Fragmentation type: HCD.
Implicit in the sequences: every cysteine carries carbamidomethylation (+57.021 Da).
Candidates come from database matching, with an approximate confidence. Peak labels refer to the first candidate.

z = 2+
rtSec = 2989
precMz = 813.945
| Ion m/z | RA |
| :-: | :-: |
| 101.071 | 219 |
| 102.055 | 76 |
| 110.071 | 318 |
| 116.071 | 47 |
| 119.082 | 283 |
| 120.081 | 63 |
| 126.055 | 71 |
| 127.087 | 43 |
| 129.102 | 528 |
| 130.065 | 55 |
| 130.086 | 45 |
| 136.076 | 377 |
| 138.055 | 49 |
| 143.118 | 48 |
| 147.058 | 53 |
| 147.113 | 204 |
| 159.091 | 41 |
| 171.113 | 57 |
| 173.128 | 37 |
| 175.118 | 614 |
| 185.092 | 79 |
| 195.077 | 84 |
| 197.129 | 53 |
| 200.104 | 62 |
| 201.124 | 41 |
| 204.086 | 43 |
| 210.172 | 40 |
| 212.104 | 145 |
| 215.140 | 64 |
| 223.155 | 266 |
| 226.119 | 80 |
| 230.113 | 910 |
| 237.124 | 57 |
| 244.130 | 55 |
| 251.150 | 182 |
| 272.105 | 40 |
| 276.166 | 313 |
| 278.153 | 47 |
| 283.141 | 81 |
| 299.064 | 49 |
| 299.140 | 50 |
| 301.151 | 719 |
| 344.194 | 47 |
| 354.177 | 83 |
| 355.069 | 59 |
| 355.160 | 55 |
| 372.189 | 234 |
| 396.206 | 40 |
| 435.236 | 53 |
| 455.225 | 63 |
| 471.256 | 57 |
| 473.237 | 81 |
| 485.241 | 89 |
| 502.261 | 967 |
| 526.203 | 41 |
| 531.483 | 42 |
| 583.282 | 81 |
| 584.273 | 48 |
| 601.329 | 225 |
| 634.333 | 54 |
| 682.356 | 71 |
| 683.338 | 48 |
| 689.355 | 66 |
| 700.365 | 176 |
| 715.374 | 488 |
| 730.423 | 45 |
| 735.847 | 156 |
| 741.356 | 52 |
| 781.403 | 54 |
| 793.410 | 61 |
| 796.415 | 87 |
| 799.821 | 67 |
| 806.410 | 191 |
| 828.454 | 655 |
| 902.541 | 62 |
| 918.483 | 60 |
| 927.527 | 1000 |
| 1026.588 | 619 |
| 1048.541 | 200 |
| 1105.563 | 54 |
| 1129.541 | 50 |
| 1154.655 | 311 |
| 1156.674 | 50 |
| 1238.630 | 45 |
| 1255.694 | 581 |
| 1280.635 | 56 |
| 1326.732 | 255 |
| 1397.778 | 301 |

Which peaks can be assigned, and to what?
y1 175.118; y2 276.166; y4 502.261; y5 601.329; y6 715.374; y7 828.454; y8 927.527; y9 1026.588; y10 1154.655; y11 1255.694; y12 1326.732; y13 1397.778; b2 230.113; b3 301.151; b4 372.189; b5 473.237; b7 700.365; y4-NH3 485.241; b2-H2O 212.104; b3-H2O 283.141; b4-H2O 354.177; b4-NH3 355.160; b5-H2O 455.225; b6-H2O 583.282; b6-NH3 584.273; b7-H2O 682.356; b7-NH3 683.338; a4 344.194; internal VP 197.129; internal QA 200.104; internal AAT-H2O 226.119; internal AAT 244.130; imm(Q) 101.071; imm(E) 102.055

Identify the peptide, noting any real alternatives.
TQAATQVVLNVPETR
Assignment confidence: 0.99
Other possibilities: none in contention